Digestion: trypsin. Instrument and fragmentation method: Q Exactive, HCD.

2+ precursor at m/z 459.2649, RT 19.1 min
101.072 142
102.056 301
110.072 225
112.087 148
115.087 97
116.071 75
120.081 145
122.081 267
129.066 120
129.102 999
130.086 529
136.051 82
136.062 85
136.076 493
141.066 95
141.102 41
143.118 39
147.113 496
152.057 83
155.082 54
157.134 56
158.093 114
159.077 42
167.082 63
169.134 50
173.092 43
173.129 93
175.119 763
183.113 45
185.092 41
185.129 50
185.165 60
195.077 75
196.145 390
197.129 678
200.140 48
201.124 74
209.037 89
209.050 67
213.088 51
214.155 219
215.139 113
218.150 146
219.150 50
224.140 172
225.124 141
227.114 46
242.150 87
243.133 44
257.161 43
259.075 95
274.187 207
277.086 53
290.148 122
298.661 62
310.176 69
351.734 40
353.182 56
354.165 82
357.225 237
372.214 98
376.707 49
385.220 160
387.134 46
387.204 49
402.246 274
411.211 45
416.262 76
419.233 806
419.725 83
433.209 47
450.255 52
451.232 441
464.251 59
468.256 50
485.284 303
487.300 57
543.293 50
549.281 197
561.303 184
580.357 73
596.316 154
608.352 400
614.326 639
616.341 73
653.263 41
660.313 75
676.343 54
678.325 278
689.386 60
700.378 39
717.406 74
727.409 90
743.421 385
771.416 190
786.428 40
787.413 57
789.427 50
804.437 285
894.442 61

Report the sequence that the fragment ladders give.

At charge 2+, a precursor m/z of 459.2649 gives a neutral mass of 916.515 Da.

We read the y series from the C-terminus, starting from water plus a proton (19.018):
y1 147.113: +128.095 = K
y2 310.176: +163.063 = Y
y4 464.251: +154.075 = a gap, perhaps G + P
y5 561.303: +97.052 = P
y6 717.406: +156.103 = R
y7 804.437: +87.031 = S
Remainder from the last y ion to MH+: 113.09 = L/I

b series read N-terminus first; origin at a proton (1.007):
b2 201.124: +200.117 = a gap, perhaps L/I + S, or T + V
b3 357.225: +156.101 = R
b ion 608.352: +251.127 = an unresolved gap
b ion 771.416: +163.064 = Y
From: last b ion; to: whole peptide (MH+ - H2O); difference: 128.10 = K

The steps fix LSRP[154.075 Da]YK, where a mass stands for residues that they leave open. L is written for L/I.

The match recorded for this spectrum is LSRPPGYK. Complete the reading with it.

154.075 = PG (calculated 154.074)
Calculated mass 916.513 Da; observed 916.515 Da.

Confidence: near certain, 99%
Fragment annotation: 112.09: imm R-NH3; 129.10: y1-H2O; 130.09: y1-NH3; 136.08: imm Y; 147.11: y1; 173.13: a2; 183.11: b2-H2O; 201.12: b2; 310.18: y2; 357.23: b3; 450.26: prec-H2O²⁺; 464.25: y4; 561.30: y5; 580.36: a6; 608.35: b6; 700.38: y6-NH3; 717.41: y6; 743.42: a7; 771.42: b7; 786.43: y7-H2O; 787.41: y7-NH3; 804.44: y7